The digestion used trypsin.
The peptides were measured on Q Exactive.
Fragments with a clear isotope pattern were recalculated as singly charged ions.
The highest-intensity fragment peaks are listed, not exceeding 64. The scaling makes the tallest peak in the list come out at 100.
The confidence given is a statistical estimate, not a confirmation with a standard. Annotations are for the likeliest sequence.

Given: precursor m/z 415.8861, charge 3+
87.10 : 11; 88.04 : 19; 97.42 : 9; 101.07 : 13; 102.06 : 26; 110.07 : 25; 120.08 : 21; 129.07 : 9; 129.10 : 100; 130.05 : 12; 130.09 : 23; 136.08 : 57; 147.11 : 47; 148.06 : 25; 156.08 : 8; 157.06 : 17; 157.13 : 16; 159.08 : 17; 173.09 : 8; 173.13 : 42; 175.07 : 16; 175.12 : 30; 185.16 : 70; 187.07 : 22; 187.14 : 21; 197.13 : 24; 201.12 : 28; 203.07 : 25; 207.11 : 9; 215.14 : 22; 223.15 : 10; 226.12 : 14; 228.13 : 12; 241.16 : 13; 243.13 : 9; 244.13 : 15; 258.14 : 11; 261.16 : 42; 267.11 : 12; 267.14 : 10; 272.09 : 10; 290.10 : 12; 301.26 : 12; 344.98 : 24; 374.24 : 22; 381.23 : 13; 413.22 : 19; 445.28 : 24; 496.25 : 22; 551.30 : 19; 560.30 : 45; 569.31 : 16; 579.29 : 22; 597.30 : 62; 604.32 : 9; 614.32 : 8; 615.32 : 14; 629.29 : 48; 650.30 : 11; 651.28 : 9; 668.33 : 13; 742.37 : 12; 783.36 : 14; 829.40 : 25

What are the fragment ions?
147.11 -> y1 +K | 261.16 -> y2 +N | 374.24 -> y3 +L | 445.28 -> y4 +A | 560.30 -> y5 +D | 243.13 -> b2 +EI | 129.10 -> y1-H2O | 130.09 -> y1-NH3 | 244.13 -> y2-NH3 | 829.40 -> y8-H2O | 381.23 -> b3-H2O | 496.25 -> b4-H2O | 597.30 -> b5-H2O | 668.33 -> b6-H2O | 783.36 -> b7-H2O | 102.06 -> a1 | 215.14 -> a2 | 88.04 -> Imm-D

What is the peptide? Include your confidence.
EIRDTADALNK
Est. probability: 99%
Alternative assignments: -

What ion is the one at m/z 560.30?
m/z 560.30 is due to y5, that is, the last 5 residues (DALNK), charge 1+.

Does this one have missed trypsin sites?
Cleavage was missed after R3, for a total of 1.